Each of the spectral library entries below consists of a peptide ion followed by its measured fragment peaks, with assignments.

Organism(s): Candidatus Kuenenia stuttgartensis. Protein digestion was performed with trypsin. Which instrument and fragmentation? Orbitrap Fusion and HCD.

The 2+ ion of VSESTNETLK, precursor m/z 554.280
• 120.815 → 10
• 120.855 → 12
• 128.159 → 9
• 128.244 → 9
• 128.248 → 11
• 128.292 → 14
• 128.341 → 10
• 136.385 → 11
• 136.388 → 11
• 136.432 → 12
• 136.436 → 13
• 145.325 → 12
• 145.329 → 12
• 145.378 → 11
• 145.382 → 13
• 147.114 → 10 = y(1)
• 155.072 → 9
• 155.174 → 11
• 155.179 → 10
• 155.232 → 13
• 155.237 → 11
• 159.114 → 47 = a(2)
• 165.950 → 9
• 166.060 → 10
• 166.065 → 11
• 166.124 → 14
• 166.202 → 9
• 169.098 → 14 = b(2)-H2O
• 173.470 → 13
• 178.016 → 9
• 178.054 → 14
• 178.138 → 9
• 178.197 → 10
• 178.204 → 10
• 187.109 → 43 = b(2)
• 189.088 → 15 = int(ST)
• 191.636 → 10
• 191.643 → 10
• 206.609 → 9
• 206.663 → 10
• 206.671 → 10
• 206.692 → 9
• 215.140 → 12 = int(TL)
• 217.083 → 17 = int(SE)
• 223.367 → 10
• 223.460 → 10
• 223.529 → 12
• 223.562 → 9
• 242.537 → 10
• 264.088 → 10
• 264.159 → 9
• 288.645 → 10
• 298.141 → 13 = b(3)-H2O
• 316.834 → 9
• 361.246 → 17 = y(3)
• 490.289 → 9 = y(4)
• 604.333 → 14 = y(5)
• 705.381 → 20 = y(6)
• 792.414 → 89 = y(7)
• 865.358 → 16
• 903.447 → 19 = y(8)-H2O
• 921.457 → 72 = y(8)
• 990.479 → 15 = y(9)-H2O
• 1008.489 → 100 = y(9)
Estimated probability: 99%

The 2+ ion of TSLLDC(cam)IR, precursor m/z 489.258
• 120.082 → 11
• 129.103 → 9
• 130.999 → 4
• 133.087 → 16
• 139.314 → 3
• 143.082 → 5
• 143.119 → 8
• 148.406 → 3
• 148.448 → 3
• 160.044 → 4
• 161.093 → 24 = a(2)
• 169.612 → 3
• 171.077 → 7 = b(2)-H2O
• 173.129 → 25 = int(SL-CO)
• 173.469 → 3
• 175.120 → 14 = y(1)
• 176.021 → 4
• 177.113 → 4
• 178.054 → 11
• 181.944 → 3
• 182.010 → 4
• 183.150 → 4
• 189.088 → 22 = b(2)
• 195.744 → 4
• 199.182 → 9 = int(LL-CO)
• 201.125 → 8 = int(SL)
• 203.021 → 4
• 210.027 → 3
• 212.140 → 4
• 217.135 → 5
• 227.177 → 3 = int(LL)
• 228.238 → 4
• 240.136 → 6
• 260.042 → 8
• 273.136 → 5
• 278.053 → 4
• 284.162 → 21 = b(3)-H2O
• 284.173 → 4
• 299.689 → 7
• 302.173 → 4 = b(3)
• 316.167 → 3
• 356.730 → 3
• 388.232 → 10
• 389.151 → 3 = int(LDC(cam))
• 395.111 → 3
• 431.195 → 6
• 444.223 → 6
• 448.236 → 30 = y(3)
• 486.269 → 4
• 501.317 → 11
• 530.265 → 4
• 563.264 → 72 = y(4)
• 570.328 → 4
• 578.264 → 4
• 587.318 → 5
• 598.370 → 21
• 676.348 → 100 = y(5)
• 683.412 → 8
• 685.402 → 25
• 688.366 → 9
• 778.449 → 12
• 784.472 → 5
• 789.433 → 60 = y(6)
• 876.466 → 19 = y(7)
Estimated probability: 99%

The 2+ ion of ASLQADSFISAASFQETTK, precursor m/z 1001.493
• 121.300 → 17
• 128.744 → 16
• 136.918 → 17
• 136.942 → 15
• 136.989 → 16
• 145.893 → 16
• 145.897 → 16
• 145.970 → 15
• 147.867 → 15
• 155.784 → 15
• 155.788 → 16
• 160.044 → 17
• 166.711 → 17
• 166.716 → 17
• 166.794 → 15
• 178.054 → 100
• 178.835 → 18
• 178.840 → 16
• 192.191 → 18
• 192.319 → 16
• 192.331 → 18
• 207.258 → 15
• 207.402 → 17
• 207.408 → 17
• 210.026 → 55
• 224.330 → 18
• 242.151 → 21
• 243.411 → 16
• 243.419 → 18
• 254.151 → 20 = b(3)-H2O
• 265.043 → 19
• 289.682 → 17
• 289.693 → 16
• 310.214 → 43
• 317.923 → 17
• 317.936 → 19
• 350.520 → 17
• 374.205 → 18
• 395.304 → 21
• 402.200 → 53
• 423.299 → 87
• 432.767 → 16
• 485.171 → 16
• 508.388 → 23
• 515.285 → 43
• 536.383 → 51
• 547.287 → 18
• 579.265 → 30
• 593.405 → 16
• 628.370 → 22
• 692.351 → 21
• 756.429 → 21
• 763.474 → 17
• 840.412 → 27 = y(7)
• 869.513 → 21
• 911.453 → 34 = y(8)
• 921.527 → 29
• 982.486 → 18 = y(9)
• 1069.520 → 84 = y(10)
• 1182.606 → 45 = y(11)
• 1329.674 → 26 = y(12)
• 1416.706 → 25 = y(13)
• 1531.736 → 23 = y(14)
• 1602.772 → 27 = y(15)
Estimated probability: 99%

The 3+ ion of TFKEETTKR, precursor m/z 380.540
• 120.082 → 43 = Imm-F
• 120.863 → 4
• 120.866 → 4
• 127.087 → 10
• 128.299 → 4
• 129.103 → 100
• 130.087 → 4
• 136.443 → 4
• 136.447 → 4
• 145.392 → 5
• 147.114 → 5
• 155.246 → 5
• 157.135 → 10
• 158.093 → 5 = y(1)-NH3
• 166.138 → 5
• 173.471 → 6
• 175.120 → 46 = y(1)
• 176.108 → 9
• 177.103 → 10
• 178.054 → 4
• 178.211 → 4
• 178.217 → 4
• 185.130 → 6
• 191.656 → 4
• 203.119 → 9
• 206.682 → 5
• 213.124 → 5
• 221.130 → 74 = a(2)
• 223.547 → 5
• 230.151 → 4 = int(TK)
• 240.136 → 8 = int(KE-H2O)
• 241.120 → 4
• 244.167 → 5
• 249.125 → 4 = b(2)
• 258.146 → 4 = int(KE)
• 276.172 → 6 = int(FK)
• 303.216 → 16 = y(2)
• 308.676 → 5 = y(5)-H2O 2+
• 341.220 → 4
• 358.674 → 4
• 364.192 → 4
• 373.197 → 11 = y(6)-H2O 2+
• 404.264 → 19 = y(3)
• 405.215 → 4 = int(FKE)
• 437.245 → 5 = y(7)-H2O 2+
• 437.736 → 11 = y(7)-NH3 2+
• 446.250 → 32 = y(7) 2+
• 492.259 → 8
• 505.312 → 25 = y(4)
• 512.297 → 4
• 518.296 → 8
• 519.785 → 8 = y(8) 2+
• 573.313 → 10
• 574.316 → 24
• 607.287 → 7
• 616.344 → 9 = y(5)-H2O
• 634.355 → 38 = y(5)
• 644.351 → 8
• 645.354 → 34
• 648.335 → 5
• 719.371 → 4
• 745.387 → 16 = y(6)-H2O
• 763.398 → 82 = y(6)
• 773.383 → 4
Estimated probability: 99%

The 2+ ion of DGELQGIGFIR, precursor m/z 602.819
• 120.082 → 3 = Imm-F
• 130.051 → 3
• 131.119 → 2
• 145.062 → 4 = a(2)
• 173.057 → 16 = b(2)
• 173.130 → 1
• 175.120 → 9 = y(1)
• 178.054 → 3
• 187.073 → 5 = int(GE)
• 197.130 → 3
• 210.027 → 3
• 211.145 → 1
• 215.140 → 2 = int(EL-CO)
• 225.125 → 3 = int(EL-H2O)
• 238.084 → 1
• 242.151 → 8 = int(LQ)
• 243.135 → 4 = int(EL)
• 254.151 → 2
• 256.094 → 2
• 267.063 → 2
• 271.178 → 3 = y(2)-NH3
• 274.105 → 7 = a(3)
• 282.146 → 2 = int(GEL-H2O)
• 284.089 → 9 = b(3)-H2O
• 288.205 → 5 = y(2)
• 299.173 → 3 = int(LQG)
• 300.157 → 2 = int(GEL)
• 302.100 → 56 = b(3)
• 318.183 → 1 = int(IGF)
• 351.168 → 2
• 353.184 → 1
• 369.179 → 4
• 370.163 → 2
• 375.205 → 2 = int(GIGF)
• 386.729 → 5
• 387.190 → 2 = a(4)
• 397.174 → 3 = b(4)-H2O
• 410.206 → 1
• 415.185 → 9 = b(4)
• 430.159 → 1
• 434.758 → 1
• 435.274 → 4 = y(3)
• 470.154 → 1
• 472.206 → 1
• 475.269 → 2 = y(4)-NH3
• 492.296 → 41 = y(4)
• 525.234 → 1 = b(5)-H2O
• 543.244 → 1 = b(5)
• 582.255 → 1 = b(6)-H2O
• 584.380 → 3
• 600.266 → 3 = b(6)
• 605.380 → 11 = y(5)
• 627.364 → 1
• 645.375 → 3 = y(6)-NH3
• 662.402 → 100 = y(6)
• 744.411 → 3
• 772.451 → 5
• 773.435 → 16 = y(7)-NH3
• 790.462 → 69 = y(7)
• 868.508 → 2
• 886.520 → 2 = y(8)-NH3
• 903.546 → 31 = y(8)
• 1032.591 → 1 = y(9)
• 1099.596 → 2
Estimated probability: 99%